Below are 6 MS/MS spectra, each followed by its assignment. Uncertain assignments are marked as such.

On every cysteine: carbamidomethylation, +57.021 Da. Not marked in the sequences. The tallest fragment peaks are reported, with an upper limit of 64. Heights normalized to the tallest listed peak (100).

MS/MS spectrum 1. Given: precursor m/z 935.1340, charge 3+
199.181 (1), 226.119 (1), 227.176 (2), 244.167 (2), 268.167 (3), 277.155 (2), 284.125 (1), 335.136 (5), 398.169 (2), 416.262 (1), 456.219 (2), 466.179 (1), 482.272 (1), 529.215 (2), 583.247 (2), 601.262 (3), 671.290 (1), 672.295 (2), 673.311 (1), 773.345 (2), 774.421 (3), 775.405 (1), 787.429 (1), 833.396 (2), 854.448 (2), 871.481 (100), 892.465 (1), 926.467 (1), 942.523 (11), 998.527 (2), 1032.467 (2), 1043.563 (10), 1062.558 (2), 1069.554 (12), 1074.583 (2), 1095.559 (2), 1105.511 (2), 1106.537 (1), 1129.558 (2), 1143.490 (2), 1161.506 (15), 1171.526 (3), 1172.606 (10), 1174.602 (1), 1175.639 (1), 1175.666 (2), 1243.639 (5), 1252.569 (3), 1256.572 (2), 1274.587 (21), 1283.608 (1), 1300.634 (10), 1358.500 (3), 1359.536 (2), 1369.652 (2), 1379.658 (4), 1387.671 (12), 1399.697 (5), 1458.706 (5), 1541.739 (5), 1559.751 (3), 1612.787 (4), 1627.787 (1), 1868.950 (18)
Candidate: ATN(+0.98)GAGQATSTAELLATAETAPPNFIQR via the M+1 peak
ID confidence: 0.85
Not ruled out: none of these [0.15]
Chemical formula: C119H192N34O44
Peak identities:
* 416.26 = y3 +IQR
* 774.42 = y6 +PNF
* 871.48 = y7 +P
* 942.52 = y8 +A
* 1043.56 = y9 +T
* 1172.61 = y10 +E
* 1243.64 = y11 +A
* 601.26 = b7
* 672.30 = b8 +A
* 773.35 = b9 +T
* 1032.47 = b12 +STA
* 1161.51 = b13 +E
* 1274.59 = b14 +L
* 1387.67 = b15 +L
* 1458.71 = b16 +A
* 1559.75 = b17 +T
* 854.45 = y7-NH3
* 398.17 = b5-H2O
* 583.25 = b7-H2O
* 1143.49 = b13-H2O
* 1256.57 = b14-H2O
* 1369.65 = b15-H2O
* 1541.74 = b17-H2O
* 1612.79 = b18-H2O
* 199.18 = internal LL-CO
* 227.18 = internal LL

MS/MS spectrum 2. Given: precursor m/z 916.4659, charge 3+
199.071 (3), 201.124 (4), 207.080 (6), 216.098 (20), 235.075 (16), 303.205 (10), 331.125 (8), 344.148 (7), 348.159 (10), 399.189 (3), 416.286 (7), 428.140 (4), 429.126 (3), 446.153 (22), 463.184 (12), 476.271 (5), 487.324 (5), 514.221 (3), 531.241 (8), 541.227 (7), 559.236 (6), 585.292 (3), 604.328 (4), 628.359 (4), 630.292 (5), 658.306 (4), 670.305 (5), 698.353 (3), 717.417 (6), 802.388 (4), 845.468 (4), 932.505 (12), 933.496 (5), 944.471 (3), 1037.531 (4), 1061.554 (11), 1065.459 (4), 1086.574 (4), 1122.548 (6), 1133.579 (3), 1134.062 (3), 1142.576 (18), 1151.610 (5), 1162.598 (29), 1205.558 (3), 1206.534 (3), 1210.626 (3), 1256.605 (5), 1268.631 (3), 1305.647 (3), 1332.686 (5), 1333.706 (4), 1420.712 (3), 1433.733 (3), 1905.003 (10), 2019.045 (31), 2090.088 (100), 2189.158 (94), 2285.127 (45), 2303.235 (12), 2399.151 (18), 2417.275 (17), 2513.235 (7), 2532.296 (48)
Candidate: SQDDIVANSQN(+0.98)LRDQGIELYAIGVK
ID confidence: 0.50
Not ruled out: SQDDIVANSQNLRDQ(+0.98)GIELYAIGVK [0.25]; none of these [0.25]
Peak identities under the best match:
* 303.21 = y3 +GVK
* 416.29 = y4 +I
* 487.32 = y5 +A
* 845.47 = y15++
* 1905.00 = y17 +SQ
* 2019.05 = y18 +N
* 2090.09 = y19 +A
* 2189.16 = y20 +V
* 2417.28 = y22 +DI
* 2532.30 = y23 +D
* 216.10 = b2 +SQ
* 331.13 = b3 +D
* 446.15 = b4 +D
* 559.24 = b5 +I
* 658.31 = b6 +V
* 1086.57 = y20-NH3++
* 199.07 = b2-NH3
* 428.14 = b4-H2O
* 429.13 = b4-NH3
* 541.23 = b5-H2O
* 531.24 = a5
* 344.15 = internal DDI

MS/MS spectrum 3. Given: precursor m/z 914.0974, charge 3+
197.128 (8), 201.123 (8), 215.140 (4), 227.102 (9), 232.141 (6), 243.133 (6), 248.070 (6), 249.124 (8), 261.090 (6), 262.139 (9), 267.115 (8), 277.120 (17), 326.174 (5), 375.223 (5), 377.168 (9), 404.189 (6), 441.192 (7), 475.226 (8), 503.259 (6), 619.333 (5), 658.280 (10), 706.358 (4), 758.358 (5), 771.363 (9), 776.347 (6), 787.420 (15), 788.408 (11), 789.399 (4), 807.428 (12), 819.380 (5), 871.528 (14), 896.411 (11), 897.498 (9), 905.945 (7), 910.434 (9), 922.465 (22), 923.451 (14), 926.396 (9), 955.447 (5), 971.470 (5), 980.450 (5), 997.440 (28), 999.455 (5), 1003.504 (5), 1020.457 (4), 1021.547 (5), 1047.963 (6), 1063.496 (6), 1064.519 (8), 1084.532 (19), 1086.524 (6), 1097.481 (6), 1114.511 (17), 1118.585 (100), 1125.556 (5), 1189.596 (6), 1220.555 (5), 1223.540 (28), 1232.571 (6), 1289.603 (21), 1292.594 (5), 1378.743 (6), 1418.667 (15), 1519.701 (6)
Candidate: DSAHITWDAPEVDGGAPVN(+0.98)NYIIER
ID confidence: 0.85
Not ruled out: none of these [0.15]
Chemical formula: C120H178N32O42 | Mass error: -2.7 ppm
Peak identities:
* 807.43 = y6
* 922.47 = y7 +N(+0.98)
* 1021.55 = y8 +V
* 1118.59 = y9 +P
* 1418.67 = y13
* 926.40 = b8
* 997.44 = b9 +A
* 1223.54 = b11 +PE
* 776.35 = b15++
* 1003.50 = y8-H2O
* 1097.48 = b21-NH3++
* 326.17 = internal PEV

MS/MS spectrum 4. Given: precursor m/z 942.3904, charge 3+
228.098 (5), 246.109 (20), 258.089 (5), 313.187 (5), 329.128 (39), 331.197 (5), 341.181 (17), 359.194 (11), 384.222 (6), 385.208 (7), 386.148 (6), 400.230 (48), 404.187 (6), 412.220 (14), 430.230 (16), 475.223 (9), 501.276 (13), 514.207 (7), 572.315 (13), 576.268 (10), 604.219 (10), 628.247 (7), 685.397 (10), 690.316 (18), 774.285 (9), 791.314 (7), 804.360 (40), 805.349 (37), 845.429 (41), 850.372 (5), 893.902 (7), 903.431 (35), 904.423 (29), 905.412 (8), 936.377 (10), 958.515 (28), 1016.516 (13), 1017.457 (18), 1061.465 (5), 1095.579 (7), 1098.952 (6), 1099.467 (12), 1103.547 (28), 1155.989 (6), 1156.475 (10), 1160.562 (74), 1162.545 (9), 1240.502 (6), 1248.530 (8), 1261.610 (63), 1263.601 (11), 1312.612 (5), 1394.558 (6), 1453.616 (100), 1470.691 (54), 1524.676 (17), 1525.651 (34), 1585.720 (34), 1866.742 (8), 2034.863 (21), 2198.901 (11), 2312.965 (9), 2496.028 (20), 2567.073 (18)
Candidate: CPAGQNYCSSNN(+0.98)GGCTHLCLATPAGR via the M+1 peak
ID confidence: 0.90
Chemical formula: C111H174N38O41S4
Peak identities:
* 400.23 = y4
* 501.28 = y5 +T
* 572.32 = y6 +A
* 685.40 = y7 +L
* 845.43 = y8 +C
* 958.52 = y9 +L
* 1095.58 = y10 +H
* 1470.69 = y14
* 1585.72 = y15 +N(+0.98)
* 893.90 = y17++ +SN
* 1098.95 = y20++ +YCS
* 1155.99 = y21++ +N
* 2496.03 = y23 +GQ
* 1248.53 = y23++
* 2567.07 = y24 +A
* 258.09 = b2 +CP
* 329.13 = b3 +A
* 386.15 = b4 +G
* 514.21 = b5 +Q
* 628.25 = b6 +N
* 791.31 = b7 +Y
* 774.29 = b7-NH3
* 936.38 = p-NH3+++
* 341.18 = internal ATPA

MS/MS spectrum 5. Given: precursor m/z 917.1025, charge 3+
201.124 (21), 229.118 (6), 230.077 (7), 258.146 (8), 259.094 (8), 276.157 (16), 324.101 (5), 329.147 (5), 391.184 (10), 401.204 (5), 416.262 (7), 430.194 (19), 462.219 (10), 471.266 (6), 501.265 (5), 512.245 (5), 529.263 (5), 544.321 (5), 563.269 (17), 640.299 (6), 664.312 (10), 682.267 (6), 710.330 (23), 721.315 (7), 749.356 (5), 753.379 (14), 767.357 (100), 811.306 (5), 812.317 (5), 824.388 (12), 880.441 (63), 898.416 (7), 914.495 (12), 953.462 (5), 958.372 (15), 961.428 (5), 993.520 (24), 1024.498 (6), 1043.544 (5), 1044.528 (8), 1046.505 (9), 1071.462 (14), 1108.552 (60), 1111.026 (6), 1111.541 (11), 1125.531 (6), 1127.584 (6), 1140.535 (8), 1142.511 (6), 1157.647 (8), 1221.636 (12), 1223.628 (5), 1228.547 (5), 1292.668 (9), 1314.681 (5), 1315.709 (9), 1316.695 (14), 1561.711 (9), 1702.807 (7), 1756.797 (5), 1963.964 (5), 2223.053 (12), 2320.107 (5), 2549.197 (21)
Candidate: SINDVEEFIATDTAIDILGFTADEK and a sodium ion in place of a proton (+21.982 Da), position not fixed by the fragments
ID confidence: 0.90
Peak identities:
* 276.16 = y2 +EK
* 391.18 = y3 +D
* 462.22 = y4 +A
* 563.27 = y5 +T
* 710.33 = y6 +F
* 767.36 = y7 +G
* 880.44 = y8 +L
* 993.52 = y9 +I
* 1108.55 = y10 +D
* 1221.64 = y11 +I
* 1292.67 = y12 +A
* 1702.81 = y16
* 1046.51 = y19++ +EFI
* 1111.03 = y20++ +E
* 2320.11 = y21 +V
* 2549.20 = y23 +ND
* 201.12 = b2 +SI
* 430.19 = b4 +ND
* 529.26 = b5 +V
* 1756.80 = b16
* 258.15 = y2-H2O
* 749.36 = y7-H2O
* 512.25 = b5-NH3
* 640.30 = b6-H2O
* 501.27 = a5
* 229.12 = internal VE
* 230.08 = internal ND
* 259.09 = internal EE
* 329.15 = internal NDV
* 401.20 = internal TAID

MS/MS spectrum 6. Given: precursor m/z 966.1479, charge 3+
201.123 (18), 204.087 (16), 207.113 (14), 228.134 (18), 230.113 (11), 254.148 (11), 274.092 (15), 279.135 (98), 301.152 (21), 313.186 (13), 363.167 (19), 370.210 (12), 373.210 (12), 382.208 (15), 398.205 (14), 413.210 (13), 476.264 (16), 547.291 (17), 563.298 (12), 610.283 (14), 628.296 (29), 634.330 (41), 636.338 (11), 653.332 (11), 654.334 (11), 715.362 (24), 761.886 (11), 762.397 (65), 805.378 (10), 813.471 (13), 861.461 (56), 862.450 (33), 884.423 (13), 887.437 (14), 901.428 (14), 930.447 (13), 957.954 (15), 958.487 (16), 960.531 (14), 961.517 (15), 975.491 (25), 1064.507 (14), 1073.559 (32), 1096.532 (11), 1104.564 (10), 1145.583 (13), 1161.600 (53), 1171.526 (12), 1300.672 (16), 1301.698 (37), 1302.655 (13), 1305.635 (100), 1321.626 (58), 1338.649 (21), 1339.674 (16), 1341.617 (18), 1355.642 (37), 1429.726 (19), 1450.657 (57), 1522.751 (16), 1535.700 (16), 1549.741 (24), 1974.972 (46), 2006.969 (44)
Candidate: SFQLASVTSPSLQVECGGSVVQSCVIR via the M+1 peak
ID confidence: 0.90
Chemical formula: C122H203N35O42S2
Peak identities:
* 762.40 = y6
* 861.46 = y7 +V
* 960.53 = y8 +V
* 1104.56 = y10 +GS
* 1161.60 = y11 +G
* 1321.63 = y12 +C
* 1450.66 = y13 +E
* 1549.74 = y14 +V
* 1974.97 = y18
* 363.17 = b3 +SFQ
* 547.29 = b5 +LA
* 634.33 = b6 +S
* 887.44 = y16-NH3++
* 930.45 = y17-H2O++
* 207.11 = a2
* 301.15 = internal GGSV
* 313.19 = internal QLA

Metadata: This sample is of Danio rerio origin. The study asks how Notch signaling affects bone regeneration after mandibular injury in zebrafish, using pharmacological Notch inhibition and conditional transgenic Notch stimulation. Proteomics of the regenerating mandible tissue was used to examine how Notch shapes the metabolic landscape of the callus. Proteolysis was carried out with trypsin. Which instrument? Q Exactive HF. Fragments with a clear isotope pattern were recalculated as singly charged ions.